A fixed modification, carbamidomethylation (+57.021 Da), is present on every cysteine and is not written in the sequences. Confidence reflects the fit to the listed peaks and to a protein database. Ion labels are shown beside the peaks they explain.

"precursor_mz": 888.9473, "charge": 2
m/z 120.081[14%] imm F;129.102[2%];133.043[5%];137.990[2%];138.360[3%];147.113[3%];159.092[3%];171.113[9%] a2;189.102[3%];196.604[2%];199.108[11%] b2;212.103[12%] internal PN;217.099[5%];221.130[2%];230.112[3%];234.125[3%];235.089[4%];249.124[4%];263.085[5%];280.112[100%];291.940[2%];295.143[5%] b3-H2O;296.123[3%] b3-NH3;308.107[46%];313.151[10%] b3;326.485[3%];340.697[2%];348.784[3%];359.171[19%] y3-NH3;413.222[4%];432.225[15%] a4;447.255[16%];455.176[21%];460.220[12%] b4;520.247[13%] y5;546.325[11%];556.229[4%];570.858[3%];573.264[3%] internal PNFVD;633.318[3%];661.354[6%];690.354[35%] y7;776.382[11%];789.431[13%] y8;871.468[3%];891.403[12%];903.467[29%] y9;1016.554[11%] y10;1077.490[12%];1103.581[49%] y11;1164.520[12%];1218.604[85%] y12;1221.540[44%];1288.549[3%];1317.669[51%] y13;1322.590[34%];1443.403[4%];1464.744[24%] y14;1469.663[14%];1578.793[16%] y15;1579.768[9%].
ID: TPNFVDSLNVGLSGNSR (confidence 0.99)
Modifications: none; Formula: C75H121N23O27; Calculated monoisotopic mass: 1775.8802 Da; Bonds covered: 10 of 16; Source protein: T-cell immunomodulatory protein (LOC113504624, A0A7E5WQ04); Position in protein: 493-509; Neutral mass: 1775.880 Da; Residues whose order the peaks leave open: T1-P2, G11-L12, S13-R17

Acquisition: Species listed for the study: Spodoptera frugiperda and Trichoplusia ni. The sample: strain: High Five; material: cells; extract: tryptic peptides, high pH reversed-phase prefractionated; method: MaxQuant Andromeda peak list, HCD FTMS. Proteins were digested with trypsin. The software merged each recognised isotope cluster into one peak at charge 1.